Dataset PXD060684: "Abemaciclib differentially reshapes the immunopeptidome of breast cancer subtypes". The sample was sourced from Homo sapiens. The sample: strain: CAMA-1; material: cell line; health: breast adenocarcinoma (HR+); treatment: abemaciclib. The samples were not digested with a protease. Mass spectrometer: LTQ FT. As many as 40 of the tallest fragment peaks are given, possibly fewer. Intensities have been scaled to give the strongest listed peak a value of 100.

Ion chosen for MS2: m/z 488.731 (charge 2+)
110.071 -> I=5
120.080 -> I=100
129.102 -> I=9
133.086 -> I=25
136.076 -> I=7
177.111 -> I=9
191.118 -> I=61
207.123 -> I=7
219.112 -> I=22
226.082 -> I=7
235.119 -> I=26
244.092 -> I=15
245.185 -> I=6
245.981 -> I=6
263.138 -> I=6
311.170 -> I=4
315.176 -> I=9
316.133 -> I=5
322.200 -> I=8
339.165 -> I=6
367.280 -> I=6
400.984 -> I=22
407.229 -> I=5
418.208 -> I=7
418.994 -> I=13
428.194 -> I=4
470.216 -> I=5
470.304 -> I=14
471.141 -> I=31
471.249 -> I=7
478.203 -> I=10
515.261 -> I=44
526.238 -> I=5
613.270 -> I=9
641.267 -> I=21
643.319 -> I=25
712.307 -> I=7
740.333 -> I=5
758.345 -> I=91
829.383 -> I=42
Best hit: FADGAPHYV
Confidence: secure, 99%
Close rivals: -
Molecular formula: C46H61N11O13; Intensity explained: 65%; From protein: Laminin subunit alpha-5 (LAMA5, O15230); Species: Homo sapiens; Order taken from the database: G4-A5, H7-V9
Ions assigned: 110.071 imm(H) | 120.080 imm(F) | 136.076 imm(Y) | 191.118 a2 | 207.123 internal-PH-CO | 219.112 b2 | 235.119 internal-PH | 244.092 internal-ADG | 263.138 y2-H2O | 418.208 y3 | 515.261 y4 | 643.319 y6 | 740.333 y7-H2O | 758.345 y7 | 829.383 y8